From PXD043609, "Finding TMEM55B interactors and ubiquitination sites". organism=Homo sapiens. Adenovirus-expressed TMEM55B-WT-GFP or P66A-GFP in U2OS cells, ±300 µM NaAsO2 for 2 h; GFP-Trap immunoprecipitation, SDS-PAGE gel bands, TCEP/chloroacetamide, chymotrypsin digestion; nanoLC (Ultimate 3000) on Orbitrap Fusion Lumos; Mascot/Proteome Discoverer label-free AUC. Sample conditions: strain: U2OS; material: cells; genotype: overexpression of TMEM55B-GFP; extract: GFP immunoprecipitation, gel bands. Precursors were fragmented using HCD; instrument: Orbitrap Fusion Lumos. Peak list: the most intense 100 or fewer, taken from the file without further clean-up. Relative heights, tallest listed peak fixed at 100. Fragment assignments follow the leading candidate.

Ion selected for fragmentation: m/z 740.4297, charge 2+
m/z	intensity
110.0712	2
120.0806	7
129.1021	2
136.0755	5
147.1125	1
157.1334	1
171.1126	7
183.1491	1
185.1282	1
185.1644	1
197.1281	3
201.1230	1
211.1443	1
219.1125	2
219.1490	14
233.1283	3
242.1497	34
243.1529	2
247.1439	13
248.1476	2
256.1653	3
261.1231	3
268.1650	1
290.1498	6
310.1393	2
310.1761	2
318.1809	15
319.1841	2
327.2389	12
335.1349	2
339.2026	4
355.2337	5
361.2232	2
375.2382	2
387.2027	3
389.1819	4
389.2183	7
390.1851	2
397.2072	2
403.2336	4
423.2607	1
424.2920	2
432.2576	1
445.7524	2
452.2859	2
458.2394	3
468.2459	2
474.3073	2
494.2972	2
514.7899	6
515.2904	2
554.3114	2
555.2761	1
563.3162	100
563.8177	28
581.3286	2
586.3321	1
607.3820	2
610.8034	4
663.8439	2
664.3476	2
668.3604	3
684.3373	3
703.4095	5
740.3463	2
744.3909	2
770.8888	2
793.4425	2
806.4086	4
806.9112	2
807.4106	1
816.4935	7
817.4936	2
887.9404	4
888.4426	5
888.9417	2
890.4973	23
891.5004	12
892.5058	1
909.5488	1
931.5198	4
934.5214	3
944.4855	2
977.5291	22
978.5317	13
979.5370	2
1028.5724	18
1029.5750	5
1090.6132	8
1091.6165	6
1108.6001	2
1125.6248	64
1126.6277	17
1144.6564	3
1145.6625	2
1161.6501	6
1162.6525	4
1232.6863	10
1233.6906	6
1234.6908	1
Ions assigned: 375.24 y(3), 432.26 y(4), 703.41 y(7), 816.49 y(8), 931.52 y(9), 1028.57 y(10), 514.79 y(10)^2, 1125.62 y(11), 563.32 y(11)^2, 171.11 b(2), 242.15 b(3), 355.23 b(4), 452.29 b(5), 1108.60 y(11)-NH3, 554.31 y(11)-H2O^2, 327.24 a(4), 424.29 a(5), 157.13 int(AL-CO), 183.15 int(LP-CO), 185.13 int(AL), 201.12 int(SL), 211.14 int(LP), 310.14 int(PPD), 339.20 int(GALP), 243.15 b(3) isotope, 515.29 y(10)^2 isotope, 563.82 y(11)^2 isotope, 817.49 y(8) isotope, 1029.58 y(10) isotope, 1126.63 y(11) isotope
Putative IDs:
#1 LGALPPDIGTLGSLR (0.99)
Theoretical neutral mass: 1478.8457 Da
Bond coverage: 9 of 14
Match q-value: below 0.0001
Protein's organism: Homo sapiens
Observed mass: 1478.845 Da
Order not fixed by the main ion series: L1-G2, G9-L11, S13-R15